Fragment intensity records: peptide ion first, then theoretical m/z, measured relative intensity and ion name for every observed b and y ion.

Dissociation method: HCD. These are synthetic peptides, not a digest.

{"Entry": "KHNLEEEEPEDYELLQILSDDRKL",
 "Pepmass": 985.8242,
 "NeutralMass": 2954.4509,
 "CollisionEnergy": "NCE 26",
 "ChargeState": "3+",
 "peak_list": [[260.197,131,"y2"],[266.161,244,"b2"],[380.204,38,"b3"],[416.298,268,"y3"],[480.280,44,"y8 2+"],[493.288,110,"b4"],[531.325,265,"y4"],[544.309,184,"y9 2+"],[600.851,173,"y10 2+"],[622.331,119,"b5"],[646.352,168,"y5"],[657.393,112,"y11 2+"],[675.794,229,"b11 2+"],[721.914,44,"y12 2+"],[733.384,665,"y6"],[751.373,102,"b6"],[757.326,250,"b12 2+"],[803.446,98,"y13 2+"],[821.847,1000,"b13 2+"],[846.468,882,"y7"],[860.959,46,"y14 2+"],[878.389,834,"b14 2+"],[880.416,104,"b7"],[934.931,626,"b15 2+"],[959.552,521,"y8"],[974.007,233,"y16 2+"],[998.960,603,"b16 2+"],[1009.458,339,"b8"],[1038.528,82,"y17 2+"],[1055.502,330,"b17 2+"],[1087.611,476,"y9"],[1103.050,74,"y18 2+"],[1112.044,70,"b18 2+"],[1167.571,71,"y19 2+"],[1200.695,172,"y10"],[1232.092,78,"y20 2+"],[1288.634,65,"y21 2+"],[1313.779,56,"y11"],[1345.656,168,"y22 2+"],[1350.581,64,"b11"]]}

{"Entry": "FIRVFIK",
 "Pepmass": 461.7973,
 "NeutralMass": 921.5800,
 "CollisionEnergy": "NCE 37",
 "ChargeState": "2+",
 "peak_list": [[147.113,580,"y1"],[258.668,12,"b4 2+"],[260.197,80,"y2"],[261.160,67,"b2"],[407.265,30,"y3"],[417.261,441,"b3"],[506.334,10,"y4"],[516.329,449,"b4"],[662.435,175,"y5"],[663.398,1000,"b5"],[775.519,83,"y6"],[776.482,139,"b6"]]}

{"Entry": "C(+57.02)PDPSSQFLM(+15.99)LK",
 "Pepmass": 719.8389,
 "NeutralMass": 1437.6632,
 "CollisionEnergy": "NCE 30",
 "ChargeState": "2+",
 "peak_list": [[147.113,251,"y1"],[258.091,301,"b2"],[260.197,215,"y2"],[373.118,1000,"b3"],[407.232,180,"y3"],[520.316,149,"y4"],[533.784,354,"y9 2+"],[557.202,32,"b5"],[591.297,36,"y10 2+"],[639.824,141,"y11 2+"],[667.385,157,"y5"],[795.443,95,"y6"],[882.475,174,"y7"],[919.361,45,"b8"],[969.507,152,"y8"],[1032.446,36,"b9"],[1066.560,770,"y9"],[1181.587,205,"y10"]]}